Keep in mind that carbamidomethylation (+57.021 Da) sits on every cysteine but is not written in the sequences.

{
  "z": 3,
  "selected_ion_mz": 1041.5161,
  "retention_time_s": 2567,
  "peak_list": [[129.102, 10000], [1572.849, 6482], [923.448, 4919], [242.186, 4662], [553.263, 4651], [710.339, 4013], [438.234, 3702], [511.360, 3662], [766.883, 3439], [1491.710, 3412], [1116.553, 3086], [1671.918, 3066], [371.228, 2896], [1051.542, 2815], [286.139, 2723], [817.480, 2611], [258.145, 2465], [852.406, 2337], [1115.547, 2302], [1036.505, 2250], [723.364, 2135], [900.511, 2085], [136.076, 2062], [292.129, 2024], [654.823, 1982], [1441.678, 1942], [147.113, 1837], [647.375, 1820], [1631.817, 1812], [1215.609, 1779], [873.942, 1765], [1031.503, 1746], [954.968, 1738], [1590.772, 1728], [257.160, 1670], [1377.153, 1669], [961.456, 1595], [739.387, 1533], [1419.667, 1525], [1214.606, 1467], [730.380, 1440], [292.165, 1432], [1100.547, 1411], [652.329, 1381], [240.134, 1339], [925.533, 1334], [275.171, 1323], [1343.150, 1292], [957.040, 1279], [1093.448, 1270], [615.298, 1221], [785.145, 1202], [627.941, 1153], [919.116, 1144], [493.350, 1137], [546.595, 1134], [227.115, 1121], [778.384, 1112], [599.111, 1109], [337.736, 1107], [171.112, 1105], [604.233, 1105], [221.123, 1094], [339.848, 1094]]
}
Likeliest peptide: LKEVMEYHNFQLVNYYKAEAVDYQK
Certainty: 99%
Other contenders: none close
Mods: none
Formula: C144H212N34O42S
Calculated mass: 3121.5219 Da
Precursor error: +1.5 ppm
Explained intensity: 61%
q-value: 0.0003
Protein's organism: Escherichia coli
Neutral mass: 3121.526 Da
Residues whose order the peaks leave open: L1-K2, V4-E6, H8-Q11, N14-Y15
Peak identities: 129.102 = y1-H2O, 136.076 = imm Y, 147.113 = y1, 171.112 = internal AV, 242.186 = b2, 257.160 = y2-H2O, 258.145 = y2-NH3, 275.171 = y2, 286.139 = internal AVD, 292.129 = internal YQ, 292.165 = b5-H2O(2+), 371.228 = b3, 438.234 = y3, 553.263 = y4, 652.329 = y5, 710.339 = b11(2+), 723.364 = y6, 730.380 = b6, 766.883 = b12(2+), 852.406 = y7, 923.448 = y8, 954.968 = b15(2+), 1036.505 = b16(2+), 1051.542 = y9, 1100.547 = b17(2+), 1115.547 = y18(2+), 1214.606 = y10, 1215.609 = y10+i, 1343.150 = b22(2+), 1419.667 = b11, 1491.710 = y12, 1590.772 = y13, 1631.817 = b13

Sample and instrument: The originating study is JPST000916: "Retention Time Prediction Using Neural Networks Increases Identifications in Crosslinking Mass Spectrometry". organism=Escherichia coli. Conditions of this sample: material: Fanconi anaemia monoubiquitin ligase complex; extract: SCX fractionation; fraction: SCX 25 to 28. Cleaved with trypsin. Mass spectrometer used: Q Exactive.